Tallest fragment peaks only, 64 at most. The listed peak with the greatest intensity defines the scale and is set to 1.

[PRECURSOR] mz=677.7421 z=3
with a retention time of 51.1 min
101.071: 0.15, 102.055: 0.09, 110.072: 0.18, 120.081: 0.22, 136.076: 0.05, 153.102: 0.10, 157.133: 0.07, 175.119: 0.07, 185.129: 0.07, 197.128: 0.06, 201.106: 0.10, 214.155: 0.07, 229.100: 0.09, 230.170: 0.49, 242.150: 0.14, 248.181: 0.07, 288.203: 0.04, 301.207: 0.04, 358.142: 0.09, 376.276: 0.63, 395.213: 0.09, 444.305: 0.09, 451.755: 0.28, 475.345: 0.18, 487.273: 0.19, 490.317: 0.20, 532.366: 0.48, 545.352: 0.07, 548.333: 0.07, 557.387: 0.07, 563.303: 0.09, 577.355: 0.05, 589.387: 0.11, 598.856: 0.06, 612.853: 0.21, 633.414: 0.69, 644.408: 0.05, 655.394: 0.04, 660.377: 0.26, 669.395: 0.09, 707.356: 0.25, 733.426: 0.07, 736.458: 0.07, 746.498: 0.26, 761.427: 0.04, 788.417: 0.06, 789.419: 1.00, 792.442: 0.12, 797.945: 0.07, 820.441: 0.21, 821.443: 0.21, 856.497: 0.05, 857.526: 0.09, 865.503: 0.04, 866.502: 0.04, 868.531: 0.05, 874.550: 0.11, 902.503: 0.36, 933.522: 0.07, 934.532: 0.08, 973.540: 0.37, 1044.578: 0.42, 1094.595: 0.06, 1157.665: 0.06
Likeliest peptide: [TMT6plex]-TLTDELAALQITGVK[TMT6plex]
ID confidence: 99%
Modifications: a TMT 6/10/11-plex tag on the N-terminus and a TMT 6/10/11-plex tag on K15 | Calculated mass: 2030.2029 Da | Precursor mass error: +0.8 ppm | Explained intensity: 60% | Bonds covered: 13 of 14 | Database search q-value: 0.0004 | Taxon: Homo sapiens | Residues whose order the peaks leave open: T1-L2
Marked peaks: 101.071 -> Q immonium; 102.055 -> E immonium; 157.133 -> int(LA-CO); 185.129 -> int(LA); 214.155 -> int(LQ-CO); 230.170 -> cleaved tag; 242.150 -> int(LQ); 376.276 -> y1; 444.305 -> b2; 475.345 -> y2; 532.366 -> y3; 545.352 -> b3; 633.414 -> y4; 660.377 -> b4; 746.498 -> y5; 761.427 -> a5; 789.419 -> b5; 857.526 -> y6-NH3; 874.550 -> y6; 902.503 -> b6; 973.540 -> b7; 1044.578 -> b8; 1157.665 -> b9

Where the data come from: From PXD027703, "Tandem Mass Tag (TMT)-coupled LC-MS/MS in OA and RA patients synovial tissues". The sample was taken from Homo sapiens. Recorded for this sample: run type: fraction series; material: synovial tissue; mixed groups: rheumatoid arthritis pools and osteoarthritis pools; extract: high pH reversed-phase peptide fraction. The protease here was trypsin. Tandem mass spectra were obtained on Q Exactive by means of HCD fragmentation.